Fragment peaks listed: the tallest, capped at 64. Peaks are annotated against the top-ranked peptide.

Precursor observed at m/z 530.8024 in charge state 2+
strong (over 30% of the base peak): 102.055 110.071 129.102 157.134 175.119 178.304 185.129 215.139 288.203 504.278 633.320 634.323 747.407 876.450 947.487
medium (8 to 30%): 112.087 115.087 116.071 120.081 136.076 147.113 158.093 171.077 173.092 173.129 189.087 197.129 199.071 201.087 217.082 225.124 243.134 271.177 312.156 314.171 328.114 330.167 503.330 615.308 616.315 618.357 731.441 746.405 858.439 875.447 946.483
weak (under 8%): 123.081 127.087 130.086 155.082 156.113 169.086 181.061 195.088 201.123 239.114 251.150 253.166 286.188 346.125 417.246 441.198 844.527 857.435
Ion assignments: 175.119 -> y1, 503.330 -> y4, 618.357 -> y5, 731.441 -> y6, 844.527 -> y7, 217.082 -> b2, 330.167 -> b3, 158.093 -> y1-17, 286.188 -> y2-17, 199.071 -> b2-18, 312.156 -> b3-18, 102.055 -> a1, 189.087 -> a2, 112.087 -> immonium R-17
Call: ESIIDSLKR [confident, 99%]
Mods: none | Elemental formula: C45H81N13O16 | Mass error: -2.1 ppm | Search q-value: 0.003 | Residues whose order the peaks leave open: E1-S2, S6-K8

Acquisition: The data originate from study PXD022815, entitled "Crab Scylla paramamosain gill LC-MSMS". Source organism: Scylla paramamosain. The proteins had been digested by trypsin. Spectra from Orbitrap Fusion Lumos, fragmentation method HCD.